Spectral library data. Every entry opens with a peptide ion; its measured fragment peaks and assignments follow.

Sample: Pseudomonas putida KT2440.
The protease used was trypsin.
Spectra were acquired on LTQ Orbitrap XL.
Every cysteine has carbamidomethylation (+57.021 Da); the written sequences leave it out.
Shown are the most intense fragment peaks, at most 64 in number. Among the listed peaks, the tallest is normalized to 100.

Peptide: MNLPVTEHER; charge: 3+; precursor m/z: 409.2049
	[86.10, 86.81] = immonium L/I
	[104.05, 78.01] = immonium M
	[110.07, 12.15] = immonium H
	[129.10, 44.10]
	[136.08, 13.22]
	[147.11, 3.58]
	[169.13, 43.04] = internal PV-CO
	[170.06, 7.80]
	[175.12, 100.00] = y1
	[183.11, 3.46]
	[197.13, 14.61] = internal PV
	[200.14, 38.64]
	[201.07, 4.14]
	[246.09, 35.68] = b2
	[301.19, 17.30]
	[392.19, 13.52]
	[434.22, 72.62] = y7++
	[441.22, 7.65] = y3
	[632.30, 3.47]
	[671.31, 59.25] = y5
	[770.37, 16.11] = y6
	[867.43, 28.12] = y7
Posterior probability: 0.99

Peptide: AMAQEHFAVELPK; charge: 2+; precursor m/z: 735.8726
	[110.07, 12.31] = immonium H
	[127.09, 8.99]
	[129.10, 35.38] = y1-H2O
	[147.11, 19.20] = y1
	[175.09, 14.43] = a2
	[175.12, 2.58]
	[185.16, 2.72]
	[203.08, 17.28] = b2
	[210.03, 9.67]
	[226.15, 16.79] = y2-H2O
	[244.16, 100.00] = y2
	[357.25, 6.26] = y3
	[589.00, 5.81]
	[589.33, 6.57]
	[634.83, 15.97] = y11++
	[635.34, 9.66]
	[668.28, 2.60] = b6
	[803.47, 2.56] = y7
	[815.35, 10.78] = b7
	[886.39, 5.65] = b8
	[940.52, 6.29] = y8
	[985.45, 9.45] = b9
	[1069.56, 2.69] = y9
	[1114.50, 26.85] = b10
	[1227.57, 17.25] = b11
	[1228.59, 6.52]
Posterior probability: 0.99